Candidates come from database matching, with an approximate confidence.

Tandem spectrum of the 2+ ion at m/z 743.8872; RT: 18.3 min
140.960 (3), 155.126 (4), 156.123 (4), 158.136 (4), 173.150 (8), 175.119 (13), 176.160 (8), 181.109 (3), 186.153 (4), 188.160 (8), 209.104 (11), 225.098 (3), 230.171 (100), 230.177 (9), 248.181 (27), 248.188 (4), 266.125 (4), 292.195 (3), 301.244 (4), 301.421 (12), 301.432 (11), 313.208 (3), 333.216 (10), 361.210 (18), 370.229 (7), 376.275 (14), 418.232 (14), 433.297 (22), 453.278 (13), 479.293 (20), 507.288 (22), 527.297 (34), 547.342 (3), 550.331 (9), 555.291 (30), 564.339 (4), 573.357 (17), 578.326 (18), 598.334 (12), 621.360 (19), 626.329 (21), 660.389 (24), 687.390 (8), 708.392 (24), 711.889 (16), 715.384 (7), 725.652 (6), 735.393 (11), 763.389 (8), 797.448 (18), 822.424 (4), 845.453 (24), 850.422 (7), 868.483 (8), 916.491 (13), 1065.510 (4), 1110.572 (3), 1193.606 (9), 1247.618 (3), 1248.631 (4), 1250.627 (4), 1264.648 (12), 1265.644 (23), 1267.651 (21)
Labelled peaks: 376.275 [y1], 433.297 [y2], 361.210 [b1], 418.232 [b2], 555.291 [b3], 626.329 [b4], 763.389 [b5], 850.422 [b6], 573.357 [y4-64], 660.389 [y5-64], 797.448 [y6-64], 868.483 [y7-64], 333.216 [a1], 527.297 [a3], 598.334 [a4], 735.393 [a5], 822.424 [a6], 711.889 [precursor-64^2+], 266.125 [int. GHA], 230.171 [tag ion]
Proposed sequence: [+229.1629]-MGHAHSGM[+15.9949]GK[+229.1629] 85% / [+229.1629]-M[+15.9949]GHAHSGMGK[+229.1629] 15%
Modified residues: a TMT 6/10/11-plex tag on the N-terminus, oxidation on M8 and a TMT 6/10/11-plex tag on K10
Calculated mass: 1485.7586 Da
Intensity explained: 48%
Residues the ladder does not order: G7-M8

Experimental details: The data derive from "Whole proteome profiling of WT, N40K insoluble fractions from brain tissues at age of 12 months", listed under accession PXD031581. The sample material stems from Mus musculus. Conditions of this sample: run type: fraction series; material: hippocampus; time: 12 months of age; extract: RIPA-insoluble fraction (8 M urea, 2% SDS); tmt mix: wild type and N40K transgenic; fraction: 15. The digestion used trypsin. Spectra were recorded on Q Exactive HF using HCD fragmentation.